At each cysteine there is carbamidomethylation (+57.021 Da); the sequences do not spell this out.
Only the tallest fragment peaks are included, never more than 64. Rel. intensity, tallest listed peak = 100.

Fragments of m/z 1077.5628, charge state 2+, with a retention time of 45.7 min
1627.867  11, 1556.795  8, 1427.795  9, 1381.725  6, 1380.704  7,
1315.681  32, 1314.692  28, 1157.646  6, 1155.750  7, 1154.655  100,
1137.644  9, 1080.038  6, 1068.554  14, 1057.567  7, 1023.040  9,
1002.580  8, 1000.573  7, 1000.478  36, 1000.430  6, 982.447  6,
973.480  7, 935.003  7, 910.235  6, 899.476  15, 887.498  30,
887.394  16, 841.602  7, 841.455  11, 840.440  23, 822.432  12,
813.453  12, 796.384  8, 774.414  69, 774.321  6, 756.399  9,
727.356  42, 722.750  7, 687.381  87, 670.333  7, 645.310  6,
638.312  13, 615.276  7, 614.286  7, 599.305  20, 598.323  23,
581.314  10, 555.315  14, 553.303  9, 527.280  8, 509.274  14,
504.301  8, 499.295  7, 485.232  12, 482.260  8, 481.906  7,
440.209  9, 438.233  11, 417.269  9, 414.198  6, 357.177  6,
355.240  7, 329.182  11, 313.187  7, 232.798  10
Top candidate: LGDAGLAELCPGLLSPSSQLR (0.99)
Formula: C92H156N26O31S | Calculated monoisotopic mass: 2153.1151 Da | Precursor error: -1.9 ppm | Observed mass: 2153.111 Da | Order not fixed by the main ion series: L1-D3, P11-G12, P16-R21
Labelled peaks: y11 = 1154.655, y6 = 687.381, y7 = 774.414, b8 = 727.356, b10 = 1000.478, y8 = 887.498, y12 = 1314.692, b7 = 598.323, b9 = 840.440, y17++ = 899.476, b6-H2O = 509.274, precursor-H2O++ = 1068.554, b9-H2O = 822.432, y15 = 1627.867, a4 = 329.182, y7-H2O = 756.399, y13 = 1427.795, y11-NH3 = 1137.644, b6 = 527.280, y14 = 1556.795, y9 = 1000.573, internal AGLA = 313.187, y18++ = 935.003, b14 = 1380.704, b10-H2O = 982.447, b4 = 357.177, b5 = 414.198

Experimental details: Organism of origin: Ovis aries. Protein digestion was performed with trypsin. MS used: timsTOF Pro.